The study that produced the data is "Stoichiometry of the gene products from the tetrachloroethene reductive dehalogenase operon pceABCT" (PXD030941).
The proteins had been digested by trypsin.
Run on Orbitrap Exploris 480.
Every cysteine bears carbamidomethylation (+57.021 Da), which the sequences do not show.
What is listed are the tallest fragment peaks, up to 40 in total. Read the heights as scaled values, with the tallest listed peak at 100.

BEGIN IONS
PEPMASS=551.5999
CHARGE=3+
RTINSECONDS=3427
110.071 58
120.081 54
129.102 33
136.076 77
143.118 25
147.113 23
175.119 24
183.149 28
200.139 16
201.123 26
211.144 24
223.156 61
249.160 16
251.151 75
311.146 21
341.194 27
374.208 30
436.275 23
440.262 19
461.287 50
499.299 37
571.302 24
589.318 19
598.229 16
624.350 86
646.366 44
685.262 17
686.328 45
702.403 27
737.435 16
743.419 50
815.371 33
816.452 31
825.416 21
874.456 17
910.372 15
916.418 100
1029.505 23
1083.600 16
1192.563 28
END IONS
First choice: DMDHVSPGAPFGPGIR 90%
PTMs: none; Theoretical neutral mass: 1651.7777 Da; Explained intensity: 23%; Bonds covered: 6 of 15; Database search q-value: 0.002; Observed mass: 1651.778 Da; Residues the ladder does not order: D1-V5, P7-A9, G12-I15
Peak assignments:
ion	m/z
y1	175.119
y5	499.299
y6	646.366
y7	743.419
b5	598.229
b6	685.262
b9	910.372
H immonium	110.071
F immonium	120.081
Looks chimeric with: HIPIYITEDMVGHK/3 at m/z 551.62, with y1 147.113, b2 251.151, y3 341.194, y4 440.262, b4 461.287, y5 571.302, b5 624.350, y6 686.328, b6 737.435, y7 815.371, y8 916.418, y9 1029.505, y10 1192.563